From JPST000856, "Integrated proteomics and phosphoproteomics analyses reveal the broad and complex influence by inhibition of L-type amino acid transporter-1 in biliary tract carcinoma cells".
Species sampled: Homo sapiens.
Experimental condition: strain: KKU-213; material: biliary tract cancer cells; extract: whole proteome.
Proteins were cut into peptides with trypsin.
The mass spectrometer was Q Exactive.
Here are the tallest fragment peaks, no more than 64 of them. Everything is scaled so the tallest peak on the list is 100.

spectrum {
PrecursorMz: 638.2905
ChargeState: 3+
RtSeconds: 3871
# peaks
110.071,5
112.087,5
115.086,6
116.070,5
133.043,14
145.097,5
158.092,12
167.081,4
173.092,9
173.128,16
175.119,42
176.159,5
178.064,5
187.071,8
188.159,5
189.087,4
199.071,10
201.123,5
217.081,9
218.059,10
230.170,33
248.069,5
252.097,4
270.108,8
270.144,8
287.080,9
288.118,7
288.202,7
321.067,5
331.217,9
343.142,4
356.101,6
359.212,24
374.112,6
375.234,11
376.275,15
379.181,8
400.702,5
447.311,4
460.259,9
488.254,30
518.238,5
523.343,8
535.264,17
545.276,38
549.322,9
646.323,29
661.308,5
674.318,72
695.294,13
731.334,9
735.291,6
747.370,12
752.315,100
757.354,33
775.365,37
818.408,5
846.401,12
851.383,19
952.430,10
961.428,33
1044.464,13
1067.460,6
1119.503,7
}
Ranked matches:
1. (tmt)-EEGETADTVGC(cam)C(cam)SLR 99%
Calculated mass: 1911.8505 Da; Precursor error: -0.4 ppm; From protein: DNA topoisomerase 1 (TOP1, P11387); Organism: Homo sapiens; Precursor neutral mass: 1911.850 Da; Residues whose order the peaks leave open: none
Assigned peaks:
| m/z | ion |
|---|---|
| 175.12 | y1 +R |
| 288.20 | y2 +L |
| 375.23 | y3 +S |
| 535.26 | y4 +C(cam) |
| 695.29 | y5 +C(cam) |
| 752.32 | y6 +G |
| 851.38 | y7 +V |
| 952.43 | y8 +T |
| 1067.46 | y9 +D |
| 359.21 | b1 +(tmt)-E |
| 488.25 | b2 +E |
| 545.28 | b3 +G |
| 674.32 | b4 +E |
| 775.37 | b5 +T |
| 846.40 | b6 +A |
| 961.43 | b7 +D |
| 158.09 | y1-NH3 |
| 518.24 | y4-NH3 |
| 735.29 | y6-NH3 |
| 757.35 | b5-H2O |
| 1044.46 | b8-H2O |
| 331.22 | a1 |
| 460.26 | a2 |
| 646.32 | a4 |
| 747.37 | a5 |
| 818.41 | a6 |
| 145.10 | int TA-CO |
| 173.09 | int TA |
| 173.13 | int TV-CO |
| 187.07 | int EG |
| 189.09 | int DT-CO |
| 199.07 | int DT-H2O |
| 201.12 | int TV |
| 217.08 | int DT |
| 218.06 | int GC(cam) |
| 248.07 | int C(cam)S |
| 270.11 | int GET-H2O |
| 288.12 | int GET |
| 321.07 | int C(cam)C(cam) |
| 112.09 | immonium R-NH3 |
| 133.04 | immonium C(cam) |
| 230.17 | tag ion |